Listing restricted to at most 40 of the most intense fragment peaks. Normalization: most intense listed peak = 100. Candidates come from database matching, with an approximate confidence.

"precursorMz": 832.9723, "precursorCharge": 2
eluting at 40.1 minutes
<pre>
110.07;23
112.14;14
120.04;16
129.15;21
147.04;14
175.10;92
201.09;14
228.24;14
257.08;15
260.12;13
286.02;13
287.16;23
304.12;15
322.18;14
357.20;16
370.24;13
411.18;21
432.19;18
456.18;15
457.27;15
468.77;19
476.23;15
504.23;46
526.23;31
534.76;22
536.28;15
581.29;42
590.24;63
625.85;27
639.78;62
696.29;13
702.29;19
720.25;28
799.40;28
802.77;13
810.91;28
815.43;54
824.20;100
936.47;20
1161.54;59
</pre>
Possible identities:
  VTFRPQHGQQVLVR (prob. 99%)
Mods: none | Molecular formula: C74H121N25O19 | Theoretical neutral mass: 1663.9271 Da | Precursor mass error: +1.8 ppm | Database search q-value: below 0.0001 | Measured neutral mass: 1663.930 Da | Residues the ladder does not order: V1-T2, F3-R4, P5-Q6, G8-Q9
Peak labels:
110.07  Imm-H
120.04  Imm-F
175.10  y1
201.09  b2
257.08  y2-17
370.24  y3-17
468.77  y8^2+
476.23  a4
504.23  b4
526.23  b9^2+
581.29  y10^2+
590.24  b10^2+
639.78  b11^2+
696.29  b12^2+
799.40  y7
824.20  precursor-18^2+
936.47  y8
1161.54  y10

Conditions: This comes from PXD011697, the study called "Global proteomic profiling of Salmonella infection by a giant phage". The biological material was derived from Salmonella phage SPN3US. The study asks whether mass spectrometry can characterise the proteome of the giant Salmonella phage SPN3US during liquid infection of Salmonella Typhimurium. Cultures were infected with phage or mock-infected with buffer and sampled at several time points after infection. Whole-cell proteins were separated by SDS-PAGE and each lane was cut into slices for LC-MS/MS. Recorded for this sample: material: cells; medium: M9CA medium with glucose. Digestion was done with trypsin. The mass spectrometer was Orbitrap Fusion Lumos. The fragment scans are low resolution (about ±0.5 m/z).